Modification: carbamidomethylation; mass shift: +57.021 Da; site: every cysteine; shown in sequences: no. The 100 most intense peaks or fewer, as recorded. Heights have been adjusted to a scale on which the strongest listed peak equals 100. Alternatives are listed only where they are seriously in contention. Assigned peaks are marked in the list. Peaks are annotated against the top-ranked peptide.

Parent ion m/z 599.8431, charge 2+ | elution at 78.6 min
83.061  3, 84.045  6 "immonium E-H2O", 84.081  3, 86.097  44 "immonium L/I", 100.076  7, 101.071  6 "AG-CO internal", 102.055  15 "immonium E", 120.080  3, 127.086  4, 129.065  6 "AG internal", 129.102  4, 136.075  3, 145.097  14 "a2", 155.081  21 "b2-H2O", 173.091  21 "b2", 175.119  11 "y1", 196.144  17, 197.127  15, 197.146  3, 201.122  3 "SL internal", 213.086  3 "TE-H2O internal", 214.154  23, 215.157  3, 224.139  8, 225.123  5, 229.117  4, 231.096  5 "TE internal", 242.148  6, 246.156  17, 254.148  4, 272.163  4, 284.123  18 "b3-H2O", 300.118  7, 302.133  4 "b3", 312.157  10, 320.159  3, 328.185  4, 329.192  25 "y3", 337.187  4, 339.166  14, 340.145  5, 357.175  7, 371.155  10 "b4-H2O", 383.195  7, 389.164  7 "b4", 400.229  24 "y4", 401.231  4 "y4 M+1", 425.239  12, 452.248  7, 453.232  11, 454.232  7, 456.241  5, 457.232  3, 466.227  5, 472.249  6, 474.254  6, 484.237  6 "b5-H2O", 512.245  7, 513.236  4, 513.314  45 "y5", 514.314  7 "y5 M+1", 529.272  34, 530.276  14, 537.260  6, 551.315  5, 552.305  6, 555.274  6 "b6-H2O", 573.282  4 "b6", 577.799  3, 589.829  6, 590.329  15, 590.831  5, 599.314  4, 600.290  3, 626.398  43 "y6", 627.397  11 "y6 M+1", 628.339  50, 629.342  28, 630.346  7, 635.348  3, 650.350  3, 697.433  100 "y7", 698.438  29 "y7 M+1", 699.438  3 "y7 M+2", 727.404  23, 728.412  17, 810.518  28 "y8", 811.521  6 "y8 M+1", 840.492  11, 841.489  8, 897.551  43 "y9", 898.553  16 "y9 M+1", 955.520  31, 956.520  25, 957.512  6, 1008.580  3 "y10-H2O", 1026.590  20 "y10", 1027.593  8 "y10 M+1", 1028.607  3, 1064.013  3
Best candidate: ATESLAIIAGPR
Est. probability: 0.99
Also possible: none found
PTMs: none
Chemical formula: C52H91N15O17
Calculated monoisotopic mass: 1197.6717 Da
Precursor mass error: -0.1 ppm
Intensity explained: 51%
Backbone bonds with an ion: 9 of 11
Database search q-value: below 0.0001
From protein: Ca(2+)/H(+) antiporter (BATR1942_01570, A0ABM5LTV8)
Location: 47-58
Protein's organism: Bacillus atrophaeus
Order not shown by the fragments: A1-T2, G10-P11
Probably co-isolated: QIDLVVGPEAR (2+), giving 242.148 = b2; 246.156 = y2; 357.175 = b3; 472.249 = y4; 529.272 = y5; 628.339 = y6; 727.404 = y7; 840.492 = y8; 955.520 = y9

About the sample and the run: The sample was taken from Bacillus atrophaeus ATCC 9372. The sample: strain: ATCC 9372; material: spores; extract: SDS-PAGE single band, trypsin digest. Digestion: trypsin. Instrument for these spectra: Q Exactive HF.